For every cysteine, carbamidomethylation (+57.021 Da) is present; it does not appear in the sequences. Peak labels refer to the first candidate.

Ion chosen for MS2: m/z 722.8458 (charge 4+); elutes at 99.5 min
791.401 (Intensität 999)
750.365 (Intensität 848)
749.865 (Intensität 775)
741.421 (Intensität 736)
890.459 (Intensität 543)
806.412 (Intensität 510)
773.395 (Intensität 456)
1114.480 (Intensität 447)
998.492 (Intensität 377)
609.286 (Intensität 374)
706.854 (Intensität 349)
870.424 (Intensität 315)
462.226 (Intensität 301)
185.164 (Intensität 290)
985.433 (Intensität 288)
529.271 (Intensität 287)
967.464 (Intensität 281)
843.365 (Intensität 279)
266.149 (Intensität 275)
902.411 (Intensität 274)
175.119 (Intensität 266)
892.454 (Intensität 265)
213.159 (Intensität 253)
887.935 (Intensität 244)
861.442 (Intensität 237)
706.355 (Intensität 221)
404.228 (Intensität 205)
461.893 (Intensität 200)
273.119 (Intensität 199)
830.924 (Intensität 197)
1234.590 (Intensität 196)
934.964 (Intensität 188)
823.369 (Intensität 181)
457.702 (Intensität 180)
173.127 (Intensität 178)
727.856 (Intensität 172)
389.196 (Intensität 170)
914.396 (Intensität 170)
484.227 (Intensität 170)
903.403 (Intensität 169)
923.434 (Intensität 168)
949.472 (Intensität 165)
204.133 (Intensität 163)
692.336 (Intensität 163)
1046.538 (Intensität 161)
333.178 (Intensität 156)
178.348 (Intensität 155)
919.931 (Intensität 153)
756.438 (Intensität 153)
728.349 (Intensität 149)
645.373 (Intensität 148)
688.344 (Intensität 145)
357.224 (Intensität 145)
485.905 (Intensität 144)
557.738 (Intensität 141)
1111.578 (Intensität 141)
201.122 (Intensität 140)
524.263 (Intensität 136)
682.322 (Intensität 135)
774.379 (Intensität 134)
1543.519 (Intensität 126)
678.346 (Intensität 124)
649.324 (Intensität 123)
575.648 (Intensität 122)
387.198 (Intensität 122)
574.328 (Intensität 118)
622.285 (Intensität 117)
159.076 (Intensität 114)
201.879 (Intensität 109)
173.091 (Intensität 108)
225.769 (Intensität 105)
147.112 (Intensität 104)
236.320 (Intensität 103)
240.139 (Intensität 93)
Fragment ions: y1 (175.119), y4 (404.228), y6 (574.328), y7 (645.373), y9 (861.442), y10 (998.492), y11 (1111.578), y14++ (706.355), y15++ (749.865), y16++ (806.412), y17++ (887.935), b8 (843.365), b9 (914.396), b9++ (457.702), b10 (985.433), b11 (1114.480), b11++ (557.738), y4-NH3 (387.198), b16-NH3++ (823.369), a2 (173.091), int. SAN (273.119), y14++ M+1 (706.854), y15++ M+1 (750.365)
Putative IDs: {"EAFHDTAAAAEYISANDLHDTAAVASAR": "90%"}
Theoretical neutral mass: 2887.3373 Da | Precursor error: +5.8 ppm | Neutral mass: 2887.354 Da | Order not fixed by the main ion series: E1-A8, A15-D17, D20-T21, A23-V24, A25-A27

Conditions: Sample from Arabidopsis thaliana. Proteolytic enzyme: trypsin.